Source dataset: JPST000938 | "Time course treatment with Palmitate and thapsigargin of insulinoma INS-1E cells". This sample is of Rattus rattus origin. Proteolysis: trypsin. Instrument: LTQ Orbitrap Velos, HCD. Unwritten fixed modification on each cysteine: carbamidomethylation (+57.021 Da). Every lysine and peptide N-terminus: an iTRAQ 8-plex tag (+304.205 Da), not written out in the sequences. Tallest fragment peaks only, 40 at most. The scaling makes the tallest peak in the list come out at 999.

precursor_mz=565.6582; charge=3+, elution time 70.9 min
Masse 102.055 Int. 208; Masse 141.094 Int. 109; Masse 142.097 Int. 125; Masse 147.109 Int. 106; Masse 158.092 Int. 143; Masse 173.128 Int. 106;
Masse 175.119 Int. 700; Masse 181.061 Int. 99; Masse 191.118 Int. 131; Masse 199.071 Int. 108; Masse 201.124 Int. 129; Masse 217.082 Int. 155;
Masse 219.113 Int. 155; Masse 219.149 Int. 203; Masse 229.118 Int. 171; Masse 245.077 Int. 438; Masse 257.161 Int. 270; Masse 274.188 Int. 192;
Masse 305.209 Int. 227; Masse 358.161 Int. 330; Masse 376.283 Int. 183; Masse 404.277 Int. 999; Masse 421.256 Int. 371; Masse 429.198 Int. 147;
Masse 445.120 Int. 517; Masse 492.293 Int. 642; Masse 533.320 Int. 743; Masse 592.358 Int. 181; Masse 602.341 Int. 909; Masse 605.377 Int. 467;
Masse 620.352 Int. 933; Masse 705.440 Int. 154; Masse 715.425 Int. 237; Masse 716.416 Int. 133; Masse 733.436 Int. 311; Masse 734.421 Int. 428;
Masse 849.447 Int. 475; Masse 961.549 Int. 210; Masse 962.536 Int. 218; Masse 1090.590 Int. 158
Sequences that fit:
1. VESLLDELAFVR - 0.99
Monoisotopic mass: 1693.9557 Da
Bonds covered: 11 of 11
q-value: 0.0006
Annotation:
- 175.119: y1
- 274.188: y2
- 421.256: y3
- 492.293: y4
- 605.377: y5
- 734.421: y6
- 849.447: y7
- 962.536: y8
- 404.277: b1
- 533.320: b2
- 620.352: b3
- 733.436: b4
- 961.549: b6
- 1090.590: b7
- 158.092: y1-NH3
- 257.161: y2-NH3
- 716.416: y6-H2O
- 602.341: b3-H2O
- 715.425: b4-H2O
- 376.283: a1
- 592.358: a3
- 705.440: a4
- 173.128: SL-CO internal
- 191.118: AF-CO internal
- 199.071: ES-H2O internal
- 201.124: SL internal
- 217.082: ES internal
- 219.113: AF internal
- 229.118: LD internal
- 245.077: DE internal
- 358.161: LDE internal
- 429.198: DELA internal
- 102.055: Imm-E
- 305.209: tag ion